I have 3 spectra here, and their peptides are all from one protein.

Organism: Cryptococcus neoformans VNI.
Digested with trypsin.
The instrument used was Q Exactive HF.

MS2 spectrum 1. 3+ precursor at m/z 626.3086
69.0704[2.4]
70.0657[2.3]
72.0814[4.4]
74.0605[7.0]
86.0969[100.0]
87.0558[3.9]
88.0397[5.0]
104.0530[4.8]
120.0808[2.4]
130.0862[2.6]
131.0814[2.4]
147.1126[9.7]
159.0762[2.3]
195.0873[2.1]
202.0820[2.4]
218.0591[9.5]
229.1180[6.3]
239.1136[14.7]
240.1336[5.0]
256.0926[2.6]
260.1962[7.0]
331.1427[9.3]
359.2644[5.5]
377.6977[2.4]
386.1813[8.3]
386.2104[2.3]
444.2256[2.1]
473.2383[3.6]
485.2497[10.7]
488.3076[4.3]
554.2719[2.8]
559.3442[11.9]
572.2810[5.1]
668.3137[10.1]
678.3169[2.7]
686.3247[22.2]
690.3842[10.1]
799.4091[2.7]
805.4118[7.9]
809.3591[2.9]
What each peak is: y1 = 147.1126, y1(2+) = 74.0605, y2 = 260.1962, y3 = 359.2644, y4 = 488.3076, y5 = 559.3442, y6 = 690.3842, y7 = 805.4118, b2 = 239.1136, b3 = 386.1813, b4 = 485.2497, b5 = 572.2810, b6 = 686.3247, b7 = 799.4091, b15(2+) = 809.3591, y1-17 = 130.0862, y9-18(2+) = 473.2383, b5-18 = 554.2719, b6-18 = 668.3137, internal GT-28 = 131.0814, internal GT = 159.0762, internal SN = 202.0820, internal ID = 229.1180, Imm-V = 72.0814, Imm-L/I = 86.0969, Imm-N = 87.0558, Imm-D = 88.0397, Imm-M = 104.0530, Imm-F = 120.0808
Candidates, best first:
#1 THFVSNIDGTDMAEVLK (confidence 0.99)

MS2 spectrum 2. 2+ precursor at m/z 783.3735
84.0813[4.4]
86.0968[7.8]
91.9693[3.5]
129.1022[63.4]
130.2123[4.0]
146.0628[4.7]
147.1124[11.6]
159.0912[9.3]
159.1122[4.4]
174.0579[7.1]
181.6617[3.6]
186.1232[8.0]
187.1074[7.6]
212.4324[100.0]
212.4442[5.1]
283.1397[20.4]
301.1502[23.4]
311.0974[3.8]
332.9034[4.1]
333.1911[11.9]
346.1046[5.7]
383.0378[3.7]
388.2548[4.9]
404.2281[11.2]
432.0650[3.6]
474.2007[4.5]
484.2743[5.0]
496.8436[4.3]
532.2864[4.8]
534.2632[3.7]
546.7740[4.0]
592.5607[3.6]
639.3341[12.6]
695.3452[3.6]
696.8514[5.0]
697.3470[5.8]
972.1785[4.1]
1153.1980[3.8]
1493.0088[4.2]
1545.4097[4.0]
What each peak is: y1 = 147.1124, y2 = 333.1911, y3 = 404.2281, y4 = 532.2864, y5 = 695.3452, y9(2+) = 546.7740, y11(2+) = 639.3341, y12(2+) = 696.8514, b1 = 174.0579, b3 = 346.1046, b4 = 474.2007, y1-18 = 129.1022, a1 = 146.0628, internal DGK = 301.1502, Imm-K-17 = 84.0813, Imm-W = 159.0912, y12(2+) isotope = 697.3470
Candidates, best first:
#1 [+42.0106]-MDGKPATQYQAWK (confidence 0.99)

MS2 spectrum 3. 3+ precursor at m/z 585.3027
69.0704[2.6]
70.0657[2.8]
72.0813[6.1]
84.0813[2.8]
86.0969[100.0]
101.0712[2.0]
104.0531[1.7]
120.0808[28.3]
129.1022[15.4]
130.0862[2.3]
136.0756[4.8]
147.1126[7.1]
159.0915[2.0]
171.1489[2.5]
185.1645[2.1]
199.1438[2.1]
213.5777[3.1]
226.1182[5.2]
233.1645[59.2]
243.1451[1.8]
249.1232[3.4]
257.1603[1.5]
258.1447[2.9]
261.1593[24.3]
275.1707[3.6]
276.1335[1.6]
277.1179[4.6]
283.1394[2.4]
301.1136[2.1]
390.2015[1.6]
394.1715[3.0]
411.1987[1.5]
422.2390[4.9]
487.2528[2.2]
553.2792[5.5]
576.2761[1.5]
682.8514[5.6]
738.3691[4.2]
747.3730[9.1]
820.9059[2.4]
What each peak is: y1 = 147.1126, y2 = 275.1707, y3 = 422.2390, y4 = 553.2792, y12(2+) = 682.8514, y13(2+) = 747.3730, y14(2+) = 820.9059, b2 = 261.1593, b3 = 390.2015, y1-18 = 129.1022, y1-17 = 130.0862, y2-18 = 257.1603, y2-17 = 258.1447, y13-18(2+) = 738.3691, a2 = 233.1645, internal NK = 243.1451, internal FE-28 = 249.1232, internal FQ = 276.1335, internal FE = 277.1179, internal EGN = 301.1136, Imm-P = 70.0657, Imm-K-17 = 84.0813, Imm-L/I = 86.0969, Imm-Q = 101.0712, Imm-M = 104.0531, Imm-F = 120.0808
Candidates, best first:
#1 IFEGNKPTNSIMFQK (confidence 0.99)

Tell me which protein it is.
Glucose-6-phosphate isomerase (CNAG_03916, J9VJ43).

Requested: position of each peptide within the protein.
MDGKPATQYQAWK (1-13), THFVSNIDGTDMAEVLK (186-202), IFEGNKPTNSIMFQK (469-483).

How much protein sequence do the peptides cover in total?
8% of the sequence (45 out of 556 residues).